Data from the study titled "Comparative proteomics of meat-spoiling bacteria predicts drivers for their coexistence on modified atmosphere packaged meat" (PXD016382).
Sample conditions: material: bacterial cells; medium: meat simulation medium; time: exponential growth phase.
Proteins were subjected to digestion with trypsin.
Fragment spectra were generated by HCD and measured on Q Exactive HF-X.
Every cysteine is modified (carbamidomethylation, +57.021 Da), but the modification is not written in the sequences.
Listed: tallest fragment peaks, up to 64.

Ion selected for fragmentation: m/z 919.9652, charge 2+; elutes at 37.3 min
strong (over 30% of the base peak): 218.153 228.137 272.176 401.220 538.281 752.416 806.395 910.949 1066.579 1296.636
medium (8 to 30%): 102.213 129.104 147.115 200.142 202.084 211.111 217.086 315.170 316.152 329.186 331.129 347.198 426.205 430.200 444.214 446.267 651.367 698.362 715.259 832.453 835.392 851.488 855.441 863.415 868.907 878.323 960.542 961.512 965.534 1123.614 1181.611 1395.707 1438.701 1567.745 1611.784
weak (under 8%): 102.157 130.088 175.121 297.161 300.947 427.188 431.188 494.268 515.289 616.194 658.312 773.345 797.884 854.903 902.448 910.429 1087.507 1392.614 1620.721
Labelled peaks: 175.121 (y1), 200.142 (a2), 202.084 (NS internal), 211.111 (b2-NH3), 217.086 (SE internal), 228.137 (b2), 272.176 (y2), 297.161 (b3-H2O), 315.170 (b3), 316.152 (SEV internal), 331.129 (NSE internal), 401.220 (y3), 426.205 (b4-H2O), 427.188 (b4-NH3), 430.200 (NSEV internal), 444.214 (b4), 538.281 (y4), 651.367 (y5), 658.312 (b6), 698.362 (y12++), 752.416 (y6), 773.345 (b7), 797.884 (y14-NH3++), 806.395 (y14++), 851.488 (y7), 854.903 (y15-NH3++), 863.415 (y15++), 910.949 (prec-H2O++), 965.534 (y8), 1066.579 (y9), 1087.507 (b10), 1181.611 (y10), 1296.636 (y11), 1395.707 (y12), 1438.701 (b13), 1567.745 (b14), 1611.784 (y14)
Assignment: INSEVDDTNVTLHEPR
Certainty: 99%
Also possible: none found
Mods: none; Calculated mass: 1837.8806 Da; Mass error: +19.1 ppm; Bond coverage: 15 of 15; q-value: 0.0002; Neutral mass: 1837.916 Da; Residues whose order the peaks leave open: none